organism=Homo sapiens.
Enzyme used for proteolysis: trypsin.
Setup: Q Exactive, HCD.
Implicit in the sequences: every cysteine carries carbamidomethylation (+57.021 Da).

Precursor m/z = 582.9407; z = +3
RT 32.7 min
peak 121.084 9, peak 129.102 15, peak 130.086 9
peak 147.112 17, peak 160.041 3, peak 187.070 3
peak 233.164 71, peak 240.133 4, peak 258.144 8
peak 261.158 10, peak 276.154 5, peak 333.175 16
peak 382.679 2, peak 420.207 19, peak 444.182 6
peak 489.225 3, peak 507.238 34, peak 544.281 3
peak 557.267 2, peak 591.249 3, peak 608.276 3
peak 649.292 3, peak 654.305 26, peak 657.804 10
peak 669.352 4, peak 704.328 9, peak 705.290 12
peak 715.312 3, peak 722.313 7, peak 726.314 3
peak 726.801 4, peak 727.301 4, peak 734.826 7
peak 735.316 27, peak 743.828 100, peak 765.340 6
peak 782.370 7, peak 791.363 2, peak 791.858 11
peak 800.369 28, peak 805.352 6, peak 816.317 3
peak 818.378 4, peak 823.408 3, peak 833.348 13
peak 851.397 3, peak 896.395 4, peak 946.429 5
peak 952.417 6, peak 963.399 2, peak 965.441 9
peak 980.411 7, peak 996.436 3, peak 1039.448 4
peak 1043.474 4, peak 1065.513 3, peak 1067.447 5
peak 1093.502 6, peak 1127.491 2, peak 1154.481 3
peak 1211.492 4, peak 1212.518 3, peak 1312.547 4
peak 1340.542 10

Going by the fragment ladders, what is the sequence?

The neutral mass is 1745.800 Da for the 3+ precursor at m/z 582.9407.

y series, C-terminal end first, starting from the mass of water plus a proton (19.018):
y1 147.112: +128.094 = K
y2 276.154: +129.042 = E
y3 333.175: +57.021 = G
y4 420.207: +87.032 = S
y5 507.238: +87.031 = S
y6 654.305: +147.067 = F
y7 782.370: +128.065 = Q
y9 1043.474: +261.104 = perhaps F + N (order unknown)
Delta mass, final y ion to intact peptide (MH+): 703.33 = an open gap

b ladder (N-terminus first), start = proton (1.007):
b2 261.158: +260.151 = perhaps F + L/I (order unknown)
b(n) 704.328: +443.170 = an open gap
b(n) 851.397: +147.069 = F
b(n) 965.441: +114.044 = N
b(n) 1093.502: +128.061 = Q

So far the sequence reads [gap 260.151][gap 443.170]FNQFSSGEK, with masses in place of the unread parts.

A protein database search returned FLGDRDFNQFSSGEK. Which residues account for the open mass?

260.151: FL, 260.152 by calculation
443.170: GDRD, 443.176 by calculation
Calculated mass 1745.801 Da; observed 1745.800 Da.

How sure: firm, 99%
Peak annotations: 129.10 -> y1-H2O | 130.09 -> y1-NH3 | 147.11 -> y1 | 187.07 -> int(GE) | 233.16 -> a2 | 258.14 -> y2-H2O | 261.16 -> b2 | 276.15 -> y2 | 333.18 -> y3 | 382.68 -> y7-H2O 2+ | 420.21 -> y4 | 444.18 -> int(GDRD) | 489.23 -> y5-H2O | 507.24 -> y5 | 649.29 -> y11-NH3 2+ | 654.31 -> y6 | 657.80 -> y11 2+ | 704.33 -> b6 | 715.31 -> y12 2+ | 734.83 -> y13-H2O 2+ | 735.32 -> y13-NH3 2+ | 743.83 -> y13 2+ | 765.34 -> y7-NH3 | 782.37 -> y7 | 791.36 -> y14-H2O 2+ | 800.37 -> y14 2+ | 823.41 -> a7 | 851.40 -> b7 | 965.44 -> b8 | 1043.47 -> y9 | 1065.51 -> a9 | 1093.50 -> b9